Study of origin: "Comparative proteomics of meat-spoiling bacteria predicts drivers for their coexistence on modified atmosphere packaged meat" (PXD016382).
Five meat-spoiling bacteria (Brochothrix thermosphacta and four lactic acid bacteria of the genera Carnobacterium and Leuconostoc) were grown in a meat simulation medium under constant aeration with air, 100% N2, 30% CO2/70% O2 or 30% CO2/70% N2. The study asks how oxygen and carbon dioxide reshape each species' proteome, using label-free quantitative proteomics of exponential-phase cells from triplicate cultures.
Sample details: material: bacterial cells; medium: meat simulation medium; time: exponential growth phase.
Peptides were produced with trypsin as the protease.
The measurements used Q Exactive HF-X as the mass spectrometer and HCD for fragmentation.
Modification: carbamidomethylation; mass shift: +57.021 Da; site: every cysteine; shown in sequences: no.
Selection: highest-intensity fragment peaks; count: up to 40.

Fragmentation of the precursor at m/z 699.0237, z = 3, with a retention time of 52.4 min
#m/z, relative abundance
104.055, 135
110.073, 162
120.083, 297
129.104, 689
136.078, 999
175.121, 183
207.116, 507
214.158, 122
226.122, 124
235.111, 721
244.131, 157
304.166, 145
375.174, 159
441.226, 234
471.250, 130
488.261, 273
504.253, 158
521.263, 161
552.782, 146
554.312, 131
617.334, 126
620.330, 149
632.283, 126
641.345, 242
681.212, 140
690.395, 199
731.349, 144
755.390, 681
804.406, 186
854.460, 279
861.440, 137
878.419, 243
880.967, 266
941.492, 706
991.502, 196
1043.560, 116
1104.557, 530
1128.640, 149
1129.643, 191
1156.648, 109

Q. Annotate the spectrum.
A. y1 175.12; y2 304.17; y3 441.23; y4 554.31; y5 641.35; y6 755.39; y7 854.46; y8 941.49; y8^2 471.25; y9 1104.56; y9^2 552.78; y14^2 804.41; b3 375.17; b4 488.26; b7 731.35; b8 878.42; b9 991.50; int(DK) 244.13; Imm-M 104.06; Imm-H 110.07; Imm-F 120.08; Imm-Y 136.08

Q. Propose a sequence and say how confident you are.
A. MDKIGADFLYSVNSLHER
Probability correct: 0.99